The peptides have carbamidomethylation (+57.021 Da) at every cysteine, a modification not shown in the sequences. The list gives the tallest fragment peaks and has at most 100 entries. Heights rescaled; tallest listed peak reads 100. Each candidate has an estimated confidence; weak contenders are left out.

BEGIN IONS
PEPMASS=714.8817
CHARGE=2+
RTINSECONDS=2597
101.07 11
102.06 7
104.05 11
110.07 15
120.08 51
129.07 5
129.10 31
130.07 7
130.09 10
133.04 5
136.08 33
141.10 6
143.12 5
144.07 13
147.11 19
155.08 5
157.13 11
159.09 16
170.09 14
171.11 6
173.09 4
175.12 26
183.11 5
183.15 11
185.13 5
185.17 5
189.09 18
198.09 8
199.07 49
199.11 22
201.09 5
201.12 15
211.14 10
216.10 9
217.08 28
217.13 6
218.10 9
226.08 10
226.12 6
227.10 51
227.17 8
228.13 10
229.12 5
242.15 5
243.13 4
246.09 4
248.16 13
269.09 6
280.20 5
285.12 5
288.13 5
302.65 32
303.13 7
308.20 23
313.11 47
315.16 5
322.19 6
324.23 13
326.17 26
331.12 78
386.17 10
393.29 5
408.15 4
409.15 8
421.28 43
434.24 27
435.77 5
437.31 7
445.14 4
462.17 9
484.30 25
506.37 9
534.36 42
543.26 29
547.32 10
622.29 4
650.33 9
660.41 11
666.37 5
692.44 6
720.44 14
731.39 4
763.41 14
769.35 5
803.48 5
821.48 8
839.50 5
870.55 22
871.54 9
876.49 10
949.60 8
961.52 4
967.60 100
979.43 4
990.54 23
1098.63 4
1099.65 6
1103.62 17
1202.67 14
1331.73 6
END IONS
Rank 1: DTNMPPILIWTK
Chance of being right: 99%
Close rivals: none close
Modified residues: none
Calculated monoisotopic mass: 1427.7483 Da
Mass error: +0.4 ppm
Share of listed intensity explained: 47%
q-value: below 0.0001
Species: Echinococcus multilocularis
Precursor neutral mass: 1427.749 Da
Order not shown by the fragments: D1-T2, P6-I7
Annotation: 104.05 is immonium M, 129.10 is y1-18, 130.09 is y1-17, 147.11 is y1, 159.09 is immonium W, 189.09 is a2, 199.07 is b2-18, 217.08 is b2, 248.16 is y2, 303.13 is a3, 308.20 is PPI internal, 313.11 is b3-18, 324.23 is PIL internal, 331.12 is b3, 421.28 is PPIL internal, 434.24 is y3, 435.77 is y7^2, 437.31 is PILI internal, 445.14 is b4-17, 462.17 is b4, 484.30 is y8^2, 534.36 is PPILI internal, 547.32 is y4, 660.41 is y5, 769.35 is b7, 870.55 is y7, 949.60 is y8-18, 967.60 is y8, 1098.63 is y9

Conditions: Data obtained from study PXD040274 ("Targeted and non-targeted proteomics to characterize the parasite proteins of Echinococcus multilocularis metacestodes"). Organism(s): Echinococcus multilocularis. Recorded for this sample: material: metacestode vesicle tissue; method: nanoLC C18, Q Exactive, data-dependent label-free. Enzymatic digestion was performed using trypsin. Method used for fragmentation: HCD.